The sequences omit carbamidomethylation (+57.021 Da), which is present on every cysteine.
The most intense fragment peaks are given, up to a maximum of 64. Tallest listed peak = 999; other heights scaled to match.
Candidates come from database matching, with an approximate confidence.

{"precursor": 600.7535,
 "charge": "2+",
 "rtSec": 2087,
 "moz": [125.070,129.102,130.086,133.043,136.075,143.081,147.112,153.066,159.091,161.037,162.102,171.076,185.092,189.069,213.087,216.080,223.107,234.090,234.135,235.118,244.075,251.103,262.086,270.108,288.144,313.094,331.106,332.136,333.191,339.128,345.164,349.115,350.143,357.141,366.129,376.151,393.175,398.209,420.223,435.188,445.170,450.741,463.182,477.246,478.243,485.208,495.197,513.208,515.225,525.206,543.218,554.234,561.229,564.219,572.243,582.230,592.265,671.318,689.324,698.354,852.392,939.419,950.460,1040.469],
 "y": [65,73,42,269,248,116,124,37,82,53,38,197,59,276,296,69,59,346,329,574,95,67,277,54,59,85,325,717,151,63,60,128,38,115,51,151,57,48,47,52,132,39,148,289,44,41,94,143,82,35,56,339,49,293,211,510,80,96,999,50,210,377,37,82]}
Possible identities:
- CTSYPDGSWK, probability 99%
Modifications: only the fixed ones
Chemical formula: C52H73N13O18S
Precursor mass error: +0.6 ppm
Bond coverage: 9 of 9
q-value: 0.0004
Taxon: Homo sapiens
Stretches of unproven order: none
What each peak is:
y1-H2O 129.102
y1-NH3 130.086
a1 133.043
imm Y 136.075
y1 147.112
imm W 159.091
int(PD-CO) 185.092
int(PD) 213.087
int(SY-CO) 223.107
a2 234.090
b2-H2O 244.075
int(SY) 251.103
b2 262.086
int(PDG) 270.108
b3-H2O 331.106
y2 333.191
y6++ 345.164
b3 349.115
int(PDGS) 357.141
int(YPD) 376.151
y3 420.223
int(SYPD) 463.182
y4 477.246
int(PDGSW) 543.218
y5 592.265
y6-H2O 671.318
y6 689.324
y7 852.392
y8 939.419
y9 1040.469

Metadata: The sample under study is from Homo sapiens. Sample details: material: L-PRF conditioned medium; extract: conditioned medium, 3 kDa ultrafiltration. Protein cleavage by trypsin. Fragmentation by HCD; spectra measured on LTQ Orbitrap Elite.